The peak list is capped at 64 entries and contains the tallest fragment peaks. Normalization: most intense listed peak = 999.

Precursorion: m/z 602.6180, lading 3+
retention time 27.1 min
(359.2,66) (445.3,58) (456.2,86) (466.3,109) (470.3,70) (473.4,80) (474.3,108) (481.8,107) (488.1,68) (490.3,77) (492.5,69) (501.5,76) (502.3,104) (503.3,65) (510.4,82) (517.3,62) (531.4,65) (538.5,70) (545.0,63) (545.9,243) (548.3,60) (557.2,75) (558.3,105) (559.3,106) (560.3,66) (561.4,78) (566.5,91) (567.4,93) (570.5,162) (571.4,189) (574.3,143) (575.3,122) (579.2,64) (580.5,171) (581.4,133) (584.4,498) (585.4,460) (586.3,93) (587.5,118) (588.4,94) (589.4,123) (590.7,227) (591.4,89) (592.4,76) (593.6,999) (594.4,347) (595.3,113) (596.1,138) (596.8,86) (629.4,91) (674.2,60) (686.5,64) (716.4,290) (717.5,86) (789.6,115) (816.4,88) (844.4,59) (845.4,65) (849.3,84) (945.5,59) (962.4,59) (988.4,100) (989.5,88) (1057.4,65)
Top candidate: VEKEEAM(diox)IQSYYQR
P(correct): 0.90
Modifications: dioxidation on M7
Chemical formula: C77H120N20O28S
Calculated monoisotopic mass: 1804.8302 Da
Precursor mass error: +1.1 ppm
Share of listed intensity explained: 23%
Cleavages seen: 9 of 13
Observed mass: 1804.832 Da
Order not fixed by the main ion series: V1-E2, K3-E5, Y12-Q13
Ion assignments:
(359.2,66) [unassigned] (445.3,58) [unassigned] (456.2,86) [unassigned] (466.3,109) [y3] (470.3,70) [unassigned] (473.4,80) [unassigned] (474.3,108) [unassigned] (481.8,107) [b8²⁺] (488.1,68) [unassigned] (490.3,77) [unassigned] (492.5,69) [unassigned] (501.5,76) [unassigned] (502.3,104) [unassigned] (503.3,65) [unassigned] (510.4,82) [unassigned] (517.3,62) [unassigned] (531.4,65) [unassigned] (538.5,70) [unassigned] (545.0,63) [unassigned] (545.9,243) [b9²⁺] (548.3,60) [unassigned] (557.2,75) [unassigned] (558.3,105) [unassigned] (559.3,106) [unassigned] (560.3,66) [unassigned] (561.4,78) [unassigned] (566.5,91) [unassigned] (567.4,93) [unassigned] (570.5,162) [unassigned] (571.4,189) [unassigned] (574.3,143) [unassigned] (575.3,122) [unassigned] (579.2,64) [unassigned] (580.5,171) [b10-H2O²⁺] (581.4,133) [unassigned] (584.4,498) [unassigned] (585.4,460) [unassigned] (586.3,93) [unassigned] (587.5,118) [unassigned] (588.4,94) [unassigned] (589.4,123) [b10²⁺] (590.7,227) [unassigned] (591.4,89) [unassigned] (592.4,76) [unassigned] (593.6,999) [unassigned] (594.4,347) [unassigned] (595.3,113) [unassigned] (596.1,138) [y9²⁺] (596.8,86) [unassigned] (629.4,91) [y4] (674.2,60) [unassigned] (686.5,64) [b6] (716.4,290) [y5] (717.5,86) [y5 iso1] (789.6,115) [y12²⁺] (816.4,88) [b13²⁺] (844.4,59) [y6] (845.4,65) [unassigned] (849.3,84) [b7] (945.5,59) [b8-NH3] (962.4,59) [b8] (988.4,100) [unassigned] (989.5,88) [unassigned] (1057.4,65) [unassigned]

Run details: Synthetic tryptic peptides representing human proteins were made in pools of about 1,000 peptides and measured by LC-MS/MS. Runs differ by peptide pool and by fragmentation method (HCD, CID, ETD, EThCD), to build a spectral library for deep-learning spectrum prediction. The sample: run type: standard; material: synthetic tryptic peptide pool. Run on Orbitrap Fusion ETD, fragmented with CID. The fragment scans are low resolution (about ±0.5 m/z). Sample: chemically synthesised peptides.